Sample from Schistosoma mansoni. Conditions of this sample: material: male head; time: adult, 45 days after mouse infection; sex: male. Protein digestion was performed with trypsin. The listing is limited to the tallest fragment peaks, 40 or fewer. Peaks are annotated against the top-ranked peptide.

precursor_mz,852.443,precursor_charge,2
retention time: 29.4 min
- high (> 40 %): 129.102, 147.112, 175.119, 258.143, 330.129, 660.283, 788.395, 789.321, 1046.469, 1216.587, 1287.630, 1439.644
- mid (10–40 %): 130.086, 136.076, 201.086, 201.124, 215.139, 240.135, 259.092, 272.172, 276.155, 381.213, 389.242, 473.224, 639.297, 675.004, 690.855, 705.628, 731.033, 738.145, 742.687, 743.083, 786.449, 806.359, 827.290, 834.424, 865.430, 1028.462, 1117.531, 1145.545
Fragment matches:
m/z 129.102: y1-H2O
m/z 130.086: y1-NH3
m/z 147.112: y1
m/z 258.143: y2-H2O
m/z 276.155: y2
m/z 389.242: y3
m/z 660.283: b6
m/z 1028.462: b9-H2O
m/z 1046.469: b9
m/z 1145.545: b10
m/z 1216.587: b11
First choice: RSGETEEKEVAVIEK
Conf.: almost certain, 99%
Molecular formula: C71H122N20O28 | Share of listed intensity explained: 35% | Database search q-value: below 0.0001